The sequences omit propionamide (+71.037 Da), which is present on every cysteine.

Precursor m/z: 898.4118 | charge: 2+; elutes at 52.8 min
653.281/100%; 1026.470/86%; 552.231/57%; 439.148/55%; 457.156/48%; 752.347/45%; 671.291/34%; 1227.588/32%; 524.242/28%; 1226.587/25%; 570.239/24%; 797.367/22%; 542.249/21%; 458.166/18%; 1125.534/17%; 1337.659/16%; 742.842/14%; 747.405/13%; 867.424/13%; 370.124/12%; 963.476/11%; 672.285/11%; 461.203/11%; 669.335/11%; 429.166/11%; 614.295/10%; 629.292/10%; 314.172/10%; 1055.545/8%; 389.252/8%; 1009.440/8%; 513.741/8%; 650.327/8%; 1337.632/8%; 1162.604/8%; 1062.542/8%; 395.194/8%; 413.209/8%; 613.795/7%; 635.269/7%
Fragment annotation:
b3	370.124
y3	389.252
b4-H2O	439.148
b4	457.156
y8²⁺	513.741
a5	542.249
b5-H2O	552.231
b5	570.239
y10²⁺	613.795
y10²⁺ M+1	614.295
y5	650.327
b6-H2O	653.281
b6	671.291
b7-H2O	752.347
y6	797.367
y8-NH3	1009.440
y8	1026.470
y9	1125.534
y10	1226.587
y10 M+1	1227.588
Best hit: (pyro)-QEESITVQTM(ox)M(ox)NTLR
Match probability: 99%
Elemental formula: C72H122N20O29S2
Calculated mass: 1794.8128 Da
Error: -2.1 ppm
Bonds covered: 8 of 14
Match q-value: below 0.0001
Organism: Homo sapiens

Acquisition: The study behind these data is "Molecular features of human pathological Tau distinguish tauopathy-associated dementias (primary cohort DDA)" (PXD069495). Source organism: Homo sapiens. Recorded for this sample: material: cerebral cortex; clinical group: chronic traumatic encephalopathy; extract: sarkosyl-insoluble fraction. The proteins underwent trypsin digestion. MS instrument: timsTOF Pro.